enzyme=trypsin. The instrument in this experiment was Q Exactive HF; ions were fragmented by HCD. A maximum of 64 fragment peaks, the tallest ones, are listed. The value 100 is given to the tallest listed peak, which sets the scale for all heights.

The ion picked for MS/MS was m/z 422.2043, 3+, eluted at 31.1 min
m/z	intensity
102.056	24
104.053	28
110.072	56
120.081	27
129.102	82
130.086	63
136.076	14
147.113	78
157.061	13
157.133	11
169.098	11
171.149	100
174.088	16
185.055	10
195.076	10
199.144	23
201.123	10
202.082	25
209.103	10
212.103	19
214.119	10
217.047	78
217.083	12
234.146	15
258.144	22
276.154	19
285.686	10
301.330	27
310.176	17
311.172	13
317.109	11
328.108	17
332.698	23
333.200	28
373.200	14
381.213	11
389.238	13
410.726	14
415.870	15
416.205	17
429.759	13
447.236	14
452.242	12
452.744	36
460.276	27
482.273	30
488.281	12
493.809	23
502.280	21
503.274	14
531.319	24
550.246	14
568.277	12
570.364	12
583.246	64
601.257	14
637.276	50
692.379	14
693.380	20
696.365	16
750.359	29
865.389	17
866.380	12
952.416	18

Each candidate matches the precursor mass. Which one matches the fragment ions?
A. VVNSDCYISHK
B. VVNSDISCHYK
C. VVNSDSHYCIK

Chosen: B (VVNSDISCHYK).

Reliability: 0.99
Annotation: 110.072 imm(H); 129.102 y1-H2O; 130.086 y1-NH3; 136.076 imm(Y); 147.113 y1; 171.149 a2; 199.144 b2; 310.176 y2; 317.109 int NSD; 328.108 int SCH; 416.205 parent-H2O^3; 447.236 y3; 550.246 y4; 637.276 y5; 750.359 y6; 865.389 y7; 952.416 y8